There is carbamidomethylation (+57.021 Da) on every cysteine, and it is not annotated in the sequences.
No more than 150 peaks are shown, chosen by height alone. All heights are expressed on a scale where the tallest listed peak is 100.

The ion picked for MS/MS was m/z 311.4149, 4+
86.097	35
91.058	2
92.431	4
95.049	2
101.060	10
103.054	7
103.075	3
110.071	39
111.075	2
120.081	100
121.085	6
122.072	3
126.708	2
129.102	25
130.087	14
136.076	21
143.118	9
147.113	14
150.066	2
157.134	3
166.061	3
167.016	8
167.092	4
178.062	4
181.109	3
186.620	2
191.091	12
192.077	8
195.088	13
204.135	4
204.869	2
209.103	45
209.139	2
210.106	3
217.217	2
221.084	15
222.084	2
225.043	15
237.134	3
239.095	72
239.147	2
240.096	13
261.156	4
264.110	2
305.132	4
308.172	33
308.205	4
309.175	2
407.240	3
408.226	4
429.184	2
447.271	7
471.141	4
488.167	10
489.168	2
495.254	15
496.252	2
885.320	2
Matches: {"AHVVFGHSFGGK": "confident"}
Calculated monoisotopic mass: 1241.6305 Da; Share of listed intensity explained: 55%; Bond coverage: 8 of 11; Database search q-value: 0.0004
Interpreted peaks: [(110.071, "Imm-H"), (111.075, "Imm-H isotope"), (120.081, "Imm-F"), (121.085, "Imm-F isotope"), (129.102, "y1-H2O"), (130.087, "y1-NH3"), (147.113, "y1"), (167.092, "int. GH-CO"), (181.109, "a2"), (191.091, "b2-H2O"), (195.088, "int. GH"), (204.135, "y2"), (209.103, "b2"), (209.139, "int. HV-CO"), (210.106, "b2 isotope"), (237.134, "int. HV"), (261.156, "y3"), (308.172, "b3"), (309.175, "b3 isotope"), (407.240, "b4"), (408.226, "y4"), (495.254, "y5")]

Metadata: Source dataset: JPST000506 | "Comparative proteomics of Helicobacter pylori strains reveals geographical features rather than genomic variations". Experimental condition: organism: Helicobacter pylori. Proteins were proteolysed with trypsin.